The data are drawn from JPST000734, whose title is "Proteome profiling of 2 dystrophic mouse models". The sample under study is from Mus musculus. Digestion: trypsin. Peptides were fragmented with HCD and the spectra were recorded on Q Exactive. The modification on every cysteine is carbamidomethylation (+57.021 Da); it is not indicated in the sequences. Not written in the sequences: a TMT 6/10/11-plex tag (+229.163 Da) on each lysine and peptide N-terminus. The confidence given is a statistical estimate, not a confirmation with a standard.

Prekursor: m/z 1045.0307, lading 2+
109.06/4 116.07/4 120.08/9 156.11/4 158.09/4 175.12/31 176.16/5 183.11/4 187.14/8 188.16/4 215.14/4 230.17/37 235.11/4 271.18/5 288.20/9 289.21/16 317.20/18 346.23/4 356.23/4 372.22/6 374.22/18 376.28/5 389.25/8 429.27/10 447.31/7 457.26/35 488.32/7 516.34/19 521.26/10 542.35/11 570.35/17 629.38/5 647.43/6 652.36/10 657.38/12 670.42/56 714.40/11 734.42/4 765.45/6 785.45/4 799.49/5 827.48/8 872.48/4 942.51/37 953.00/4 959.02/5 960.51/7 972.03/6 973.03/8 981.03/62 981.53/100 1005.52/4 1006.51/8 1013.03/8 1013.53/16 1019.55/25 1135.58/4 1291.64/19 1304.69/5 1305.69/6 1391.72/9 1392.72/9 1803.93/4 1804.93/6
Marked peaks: 175.12 [y1], 288.20 [y2], 389.25 [y3], 488.32 [y4], 734.42 [y6], 317.20 [b1], 374.22 [b2], 521.26 [b3], 1006.51 [b8], 158.09 [y1-NH3], 271.18 [y2-NH3], 372.22 [y3-NH3], 670.42 [y6-CH4SO], 785.45 [y7-CH4SO], 872.48 [y8-CH4SO], 1019.55 [y9-CH4SO], 1304.69 [y12-CH4SO], 1391.72 [y13-CH4SO], 457.26 [b3-CH4SO], 570.35 [b4-CH4SO], 657.38 [b5-CH4SO], 714.40 [b6-CH4SO], 827.48 [b7-CH4SO], 942.51 [b8-CH4SO], 1291.64 [b11-CH4SO], 289.21 [a1], 346.23 [a2], 1013.03 [prec-CH4SO++], 120.08 [immonium F], 230.17 [cleaved tag], 1013.53 [prec-CH4SO++ 13C], 1305.69 [y12-CH4SO 13C], 1392.72 [y13-CH4SO 13C]
Candidates:
  SGM(ox)ISGLDFSDVM(ox)VTIR - 99%
Monoisotopic mass: 2088.0434 Da; Mass error: +1.6 ppm; Cleavages seen: 9 of 16; Protein match: Electrogenic aspartate/glutamate antiporter SLC25A12, mitochondrial (Slc25a12, Q8BH59); Residues: 174-190; Species: Mus musculus; Residues the ladder does not order: I4-D8, F9-D11, V12-M13